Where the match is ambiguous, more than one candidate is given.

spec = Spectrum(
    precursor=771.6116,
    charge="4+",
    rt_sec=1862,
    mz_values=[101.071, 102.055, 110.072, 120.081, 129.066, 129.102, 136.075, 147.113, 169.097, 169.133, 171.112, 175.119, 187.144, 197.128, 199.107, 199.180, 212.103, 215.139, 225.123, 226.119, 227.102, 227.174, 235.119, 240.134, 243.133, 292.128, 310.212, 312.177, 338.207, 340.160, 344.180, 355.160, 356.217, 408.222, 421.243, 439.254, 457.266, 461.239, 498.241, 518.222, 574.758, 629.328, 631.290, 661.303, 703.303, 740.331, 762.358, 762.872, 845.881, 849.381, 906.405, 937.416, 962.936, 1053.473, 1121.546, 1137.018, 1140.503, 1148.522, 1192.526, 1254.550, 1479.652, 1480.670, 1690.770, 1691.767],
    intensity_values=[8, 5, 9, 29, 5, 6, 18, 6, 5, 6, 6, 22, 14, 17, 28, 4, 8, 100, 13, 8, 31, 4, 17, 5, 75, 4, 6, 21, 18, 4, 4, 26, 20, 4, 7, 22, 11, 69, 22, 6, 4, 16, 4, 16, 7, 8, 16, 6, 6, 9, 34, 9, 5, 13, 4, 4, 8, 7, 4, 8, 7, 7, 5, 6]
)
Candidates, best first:
1) ELLTPEQYNAPHPNPQNSFGSTYGEHR (99%)
Modifications: none
Molecular formula: C135H195N39O45
Calculated mass: 3082.4169 Da
Mass error: +0.1 ppm
Matched intensity: 76%
Bonds covered: 17 of 26
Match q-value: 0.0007
Measured neutral mass: 3082.417 Da
Order not fixed by the main ion series: E1-L2, P5-Q7, Y8-A10, P11-H12, P13-N14, P15-Q16, G24-E25
Assigned peaks: 101.071 immonium Q, 102.055 a_1, 110.072 immonium H, 120.081 immonium F, 136.075 immonium Y, 169.097 int. AP, 171.112 int. TP-28, 175.119 y_1, 199.107 int. TP, 199.180 int. LL-28, 212.103 int. PN, 215.139 a_2, 225.123 b_2-18, 226.119 int. PQ, 227.102 int. PE, 227.174 int. LL, 235.119 int. PH, 243.133 b_2, 292.128 int. QY, 312.177 y_2, 338.207 b_3-18, 340.160 int. NPQ, 355.160 int. PEQ, 356.217 b_3, 439.254 b_4-18, 457.266 b_4, 498.241 y_4, 518.222 int. PEQY, 661.303 y_5, 703.303 int. PEQYNA, 740.331 y_13^2+, 762.358 y_6, 845.881 y_15^2+, 849.381 y_7, 906.405 y_8, 962.936 y_17^2+, 1053.473 y_9, 1137.018 y_20^2+, 1140.503 y_10, 1192.526 y_21-17^2+, 1254.550 y_11, 1479.652 y_13

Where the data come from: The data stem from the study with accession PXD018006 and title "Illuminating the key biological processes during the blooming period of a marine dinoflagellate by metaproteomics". Sample: Prorocentrum donghaiense. Proteolytic enzyme: trypsin. Instrument: Q Exactive HF (fragmentation by HCD).